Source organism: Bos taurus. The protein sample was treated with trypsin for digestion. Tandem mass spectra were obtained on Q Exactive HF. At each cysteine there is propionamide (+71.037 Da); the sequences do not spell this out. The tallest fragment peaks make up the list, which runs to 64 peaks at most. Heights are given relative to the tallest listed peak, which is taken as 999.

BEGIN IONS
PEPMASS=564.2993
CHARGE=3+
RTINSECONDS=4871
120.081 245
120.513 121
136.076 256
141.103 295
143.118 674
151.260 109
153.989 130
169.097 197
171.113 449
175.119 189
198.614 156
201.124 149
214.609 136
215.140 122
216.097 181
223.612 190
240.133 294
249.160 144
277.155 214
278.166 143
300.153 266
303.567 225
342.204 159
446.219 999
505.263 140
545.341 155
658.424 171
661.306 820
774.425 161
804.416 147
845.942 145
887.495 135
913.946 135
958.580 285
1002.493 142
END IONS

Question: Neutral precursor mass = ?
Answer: 1689.876 Da [(m/z − 1.00728) × 3].

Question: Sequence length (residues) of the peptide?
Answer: 14 residues in total.

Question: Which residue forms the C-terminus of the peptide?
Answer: Arginine (R).

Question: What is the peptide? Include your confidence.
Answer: GLELYLDLLSQPCR
How sure: 99%

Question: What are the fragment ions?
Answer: 175.12 -> y1, 446.22 -> y3, 223.61 -> y3++, 661.31 -> y5, 1002.49 -> y8, 171.11 -> b2, 300.15 -> b3, 804.42 -> b7, 143.12 -> a2, 845.94 -> parent++, 201.12 -> internal LS, 216.10 -> internal SQ, 249.16 -> internal LY-CO, 277.16 -> internal LY, 342.20 -> internal LDL, 505.26 -> internal LYLD, 136.08 -> imm Y

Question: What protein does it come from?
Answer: Glutathione S-transferase theta-1 (GSTT1, Q2NL00), residues 2 to 15; number of other genes with the same peptide: 2.

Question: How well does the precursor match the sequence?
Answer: Theoretical m/z = 564.2993, thus error = 0.0 ppm.

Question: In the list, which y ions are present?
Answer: y1, y3, y5 and y8.

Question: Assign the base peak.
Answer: The ion observed at m/z 446.219 is y3. It represents the last 3 residues (PCR), charge 1+.